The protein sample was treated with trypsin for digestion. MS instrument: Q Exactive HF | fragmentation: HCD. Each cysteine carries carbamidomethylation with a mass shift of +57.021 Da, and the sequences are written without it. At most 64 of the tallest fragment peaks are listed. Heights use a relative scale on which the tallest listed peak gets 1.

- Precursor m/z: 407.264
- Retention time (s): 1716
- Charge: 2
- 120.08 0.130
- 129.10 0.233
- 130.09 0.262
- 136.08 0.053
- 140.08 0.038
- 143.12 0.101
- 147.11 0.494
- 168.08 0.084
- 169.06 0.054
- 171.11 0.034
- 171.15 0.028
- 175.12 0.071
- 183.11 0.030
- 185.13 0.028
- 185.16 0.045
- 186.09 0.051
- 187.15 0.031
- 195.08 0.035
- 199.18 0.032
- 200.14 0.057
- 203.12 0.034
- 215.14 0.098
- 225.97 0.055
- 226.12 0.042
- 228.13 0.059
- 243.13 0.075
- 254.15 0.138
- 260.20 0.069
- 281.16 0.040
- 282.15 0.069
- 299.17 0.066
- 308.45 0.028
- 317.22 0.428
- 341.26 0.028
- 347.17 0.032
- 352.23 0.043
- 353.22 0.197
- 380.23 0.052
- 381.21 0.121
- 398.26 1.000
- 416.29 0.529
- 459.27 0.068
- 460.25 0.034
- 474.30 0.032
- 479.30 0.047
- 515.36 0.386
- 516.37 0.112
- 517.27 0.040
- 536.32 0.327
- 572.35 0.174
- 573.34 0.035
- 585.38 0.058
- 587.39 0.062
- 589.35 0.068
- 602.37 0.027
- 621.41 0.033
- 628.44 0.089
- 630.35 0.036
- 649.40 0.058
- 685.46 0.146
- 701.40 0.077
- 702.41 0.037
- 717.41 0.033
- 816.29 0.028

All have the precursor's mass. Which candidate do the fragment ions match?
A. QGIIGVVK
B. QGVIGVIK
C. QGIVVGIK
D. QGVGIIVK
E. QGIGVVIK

Option C, QGIVVGIK. Matched fragment ions of the b and y series: 6 for A, 6 for B, 9 for C, 4 for D and 7 for E.

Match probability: 0.99
Annotated peaks: 398.26 = parent-H2O²⁺; 416.29 = y4; 147.11 = y1; 317.22 = y3; 515.36 = y5; 536.32 = b6-H2O; 130.09 = y1-NH3; 129.10 = y1-H2O; 685.46 = y7; 381.21 = b4-NH3; 143.12 = internal GI-CO; 628.44 = y6; 168.08 = b2-H2O; 260.20 = y2; 282.15 = b3-NH3; 299.17 = b3; 649.40 = b7-H2O; 169.06 = b2-NH3; 380.23 = b4-H2O; 186.09 = b2; 479.30 = b5-H2O; 281.16 = b3-H2O; 171.11 = internal GI